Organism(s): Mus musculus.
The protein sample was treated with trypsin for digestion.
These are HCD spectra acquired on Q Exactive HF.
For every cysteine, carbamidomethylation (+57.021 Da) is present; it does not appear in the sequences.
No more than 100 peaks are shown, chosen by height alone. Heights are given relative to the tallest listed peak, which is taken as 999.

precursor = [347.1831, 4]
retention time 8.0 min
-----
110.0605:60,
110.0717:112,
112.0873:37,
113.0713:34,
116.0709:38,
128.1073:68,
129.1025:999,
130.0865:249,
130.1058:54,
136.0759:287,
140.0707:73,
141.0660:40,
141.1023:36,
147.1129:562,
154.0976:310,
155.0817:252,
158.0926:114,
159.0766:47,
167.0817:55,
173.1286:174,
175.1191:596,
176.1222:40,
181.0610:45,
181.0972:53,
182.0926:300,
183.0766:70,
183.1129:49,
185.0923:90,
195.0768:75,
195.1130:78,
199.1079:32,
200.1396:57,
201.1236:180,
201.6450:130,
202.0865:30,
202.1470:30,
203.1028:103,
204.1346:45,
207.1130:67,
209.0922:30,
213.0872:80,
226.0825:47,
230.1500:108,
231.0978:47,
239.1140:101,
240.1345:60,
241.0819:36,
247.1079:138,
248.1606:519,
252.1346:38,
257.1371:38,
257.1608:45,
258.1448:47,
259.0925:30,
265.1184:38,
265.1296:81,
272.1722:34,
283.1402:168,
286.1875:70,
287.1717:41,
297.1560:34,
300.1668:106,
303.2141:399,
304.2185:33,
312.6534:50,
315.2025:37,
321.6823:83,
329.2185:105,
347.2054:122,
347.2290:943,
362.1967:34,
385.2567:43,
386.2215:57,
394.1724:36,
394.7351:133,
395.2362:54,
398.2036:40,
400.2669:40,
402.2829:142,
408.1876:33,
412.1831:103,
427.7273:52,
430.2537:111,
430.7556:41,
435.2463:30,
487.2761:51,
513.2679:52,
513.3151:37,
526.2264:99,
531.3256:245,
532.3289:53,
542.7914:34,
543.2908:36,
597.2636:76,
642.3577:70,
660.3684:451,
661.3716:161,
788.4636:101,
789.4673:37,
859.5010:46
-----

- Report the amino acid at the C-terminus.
  Arginine [R].

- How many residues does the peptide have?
  The peptide is 12 residues long.

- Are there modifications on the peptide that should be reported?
  Yes. To be listed: cyclisation to pyroglutamate on the N-terminus.

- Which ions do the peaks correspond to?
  {"175.1191": "y1", "660.3684": "y5", "303.2141": "y2", "155.0817": "a2", "531.3256": "y4", "661.3716": "y5 13C", "402.2829": "y3", "394.7351": "y6++", "201.6450": "y3++", "158.0926": "y1-NH3", "430.2537": "y7++", "788.4636": "y6", "321.6823": "y5-H2O++", "286.1875": "y2-NH3", "642.3577": "y5-H2O", "183.0766": "b2", "386.2215": "y6-NH3++", "395.2362": "y6++ 13C", "532.3289": "y4 13C", "487.2761": "y8++", "859.5010": "y7", "257.1608": "y4-H2O++", "385.2567": "y3-NH3", "287.1717": "y7+++", "430.7556": "y7++ 13C", "176.1222": "y1 13C", "789.4673": "y6 13C", "513.3151": "y4-H2O", "112.0873": "imm R-NH3", "543.2908": "y9-H2O++ 13C", "542.7914": "y9-H2O++", "304.2185": "y2 13C", "202.1470": "y3++ 13C"}

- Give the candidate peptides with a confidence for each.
  (-17.03)-QATENAKEEVKR [almost certain]

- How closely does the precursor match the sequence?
  The error is +6.2 ppm relative to the theoretical m/z of 347.1809.